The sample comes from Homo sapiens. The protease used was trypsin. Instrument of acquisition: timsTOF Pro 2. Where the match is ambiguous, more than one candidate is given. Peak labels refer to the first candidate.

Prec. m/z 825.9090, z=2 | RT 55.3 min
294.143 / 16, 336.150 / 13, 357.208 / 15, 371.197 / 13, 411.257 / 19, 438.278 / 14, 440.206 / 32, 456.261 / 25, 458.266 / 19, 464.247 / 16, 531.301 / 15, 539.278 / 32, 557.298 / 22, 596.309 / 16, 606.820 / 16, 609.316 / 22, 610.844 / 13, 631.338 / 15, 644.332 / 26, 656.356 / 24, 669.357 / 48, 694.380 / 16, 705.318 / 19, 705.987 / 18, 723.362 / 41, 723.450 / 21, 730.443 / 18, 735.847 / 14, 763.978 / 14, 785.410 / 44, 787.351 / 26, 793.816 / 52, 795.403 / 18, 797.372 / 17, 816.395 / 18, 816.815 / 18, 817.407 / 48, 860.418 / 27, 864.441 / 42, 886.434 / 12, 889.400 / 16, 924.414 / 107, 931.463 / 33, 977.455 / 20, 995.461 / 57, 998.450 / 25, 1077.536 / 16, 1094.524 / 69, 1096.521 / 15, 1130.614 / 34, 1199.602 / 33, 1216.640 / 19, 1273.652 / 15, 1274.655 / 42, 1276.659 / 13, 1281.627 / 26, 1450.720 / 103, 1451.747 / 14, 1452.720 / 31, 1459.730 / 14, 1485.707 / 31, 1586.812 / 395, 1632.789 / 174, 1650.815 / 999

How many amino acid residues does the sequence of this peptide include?
The peptide is 16 residues long.

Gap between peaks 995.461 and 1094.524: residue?
gap=99.063; residue=valine (V); residue mass=99.068

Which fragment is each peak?
294.143 [y2+ +M(ox)K], 787.351 [y7+], 924.414 [y8+ +H], 995.461 [y9+ +A], 1094.524 [y10+ +V], 1450.720 [y14+], 371.197 [b4+], 557.298 [b6+ +SV], 656.356 [b7+ +V], 864.441 [b9+ +AH], 1199.602 [b12+ +STF], 723.362 [y7-CH4SO+], 860.418 [y8-CH4SO+], 977.455 [y9-H2O+], 440.206 [b5-H2O+], 539.278 [b6-H2O+], 817.407 [precursor-NH3++]

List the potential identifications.
EALGSVVAHSTFSAM(ox)K
Posterior probability: 99%
Alternative assignments: nothing close